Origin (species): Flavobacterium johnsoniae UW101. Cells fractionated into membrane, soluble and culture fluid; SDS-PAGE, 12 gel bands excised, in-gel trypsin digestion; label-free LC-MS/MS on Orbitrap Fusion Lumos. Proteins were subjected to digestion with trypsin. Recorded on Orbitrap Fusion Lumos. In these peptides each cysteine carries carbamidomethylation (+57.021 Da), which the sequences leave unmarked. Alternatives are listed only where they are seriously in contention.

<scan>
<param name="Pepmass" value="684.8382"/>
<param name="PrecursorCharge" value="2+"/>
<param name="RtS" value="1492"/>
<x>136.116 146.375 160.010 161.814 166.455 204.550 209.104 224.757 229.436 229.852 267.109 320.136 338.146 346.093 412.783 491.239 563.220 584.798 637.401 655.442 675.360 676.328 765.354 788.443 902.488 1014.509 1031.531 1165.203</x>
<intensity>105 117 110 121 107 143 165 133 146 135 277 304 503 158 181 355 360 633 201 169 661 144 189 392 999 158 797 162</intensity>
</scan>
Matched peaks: 491.239 is y4, 675.360 is y6 +AI, 788.443 is y7 +L, 902.488 is y8 +N, 1031.531 is y9 +E, 584.798 is y10^2 +H, 338.146 is b3 +EAH, 765.354 is b7, 1014.509 is y9-NH3, 320.136 is b3-H2O, 563.220 is b5-H2O, 676.328 is p-NH3^2, 209.104 is AH internal, 267.109 is HE internal
Putative IDs:
* EAHENLAIAMNR (99%)
Formula: C56H93N19O19S; Calculated mass: 1367.6616 Da; Mass error: +0.2 ppm; Cleavages seen: 7 of 11; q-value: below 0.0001; From protein: Glutamate synthase [NADPH] large chain (Fjoh_2161, A5FHX7); Location: 902-913; Taxon: Flavobacterium johnsoniae; Observed mass: 1367.662 Da; Residues whose order the peaks leave open: E1-A2, A9-R12